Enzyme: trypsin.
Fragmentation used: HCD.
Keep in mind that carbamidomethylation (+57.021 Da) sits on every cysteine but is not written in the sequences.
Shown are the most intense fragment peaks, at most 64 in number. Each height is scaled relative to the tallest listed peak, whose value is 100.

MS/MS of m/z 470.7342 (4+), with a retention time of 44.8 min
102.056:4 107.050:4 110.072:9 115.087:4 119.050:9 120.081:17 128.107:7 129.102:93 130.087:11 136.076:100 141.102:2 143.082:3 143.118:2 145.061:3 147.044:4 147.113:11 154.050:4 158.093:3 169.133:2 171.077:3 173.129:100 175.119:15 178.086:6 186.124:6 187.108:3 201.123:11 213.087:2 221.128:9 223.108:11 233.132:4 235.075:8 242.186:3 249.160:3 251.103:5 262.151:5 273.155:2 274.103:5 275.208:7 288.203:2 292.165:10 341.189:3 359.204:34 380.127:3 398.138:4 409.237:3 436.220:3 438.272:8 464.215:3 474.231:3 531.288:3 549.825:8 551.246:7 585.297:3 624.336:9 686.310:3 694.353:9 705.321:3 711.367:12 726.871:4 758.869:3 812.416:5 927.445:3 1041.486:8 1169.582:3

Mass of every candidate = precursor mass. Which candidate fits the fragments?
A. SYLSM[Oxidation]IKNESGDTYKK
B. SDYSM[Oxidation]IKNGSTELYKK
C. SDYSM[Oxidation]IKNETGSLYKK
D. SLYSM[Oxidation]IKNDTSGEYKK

D - SLYSM[Oxidation]IKNDTSGEYKK. b and y ions with a match: 10 for A, 3 for B, 3 for C and 12 for D.

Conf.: 99%
Fragment assignments: immonium Y = 136.076; a2 = 173.129; y1-H2O = 129.102; y6 = 711.367; y1 = 147.113; b2 = 201.123; int YS-CO = 223.108; y1-NH3 = 130.087; int YK = 292.165; y5 = 624.336; int SM[Oxidation] = 235.075; y3 = 438.272; y9 = 1041.486; y2 = 275.208; y7 = 812.416; int SGE = 274.103; int YS = 251.103; immonium E = 102.056; int YSM[Oxidation] = 398.138; y13-CH4SO^2+ = 726.871; int IK = 242.186; y13^2+ = 758.869; y8 = 927.445; int YSM[Oxidation]-H2O = 380.127; int SG = 145.061; y10 = 1169.582; y10^2+ = 585.297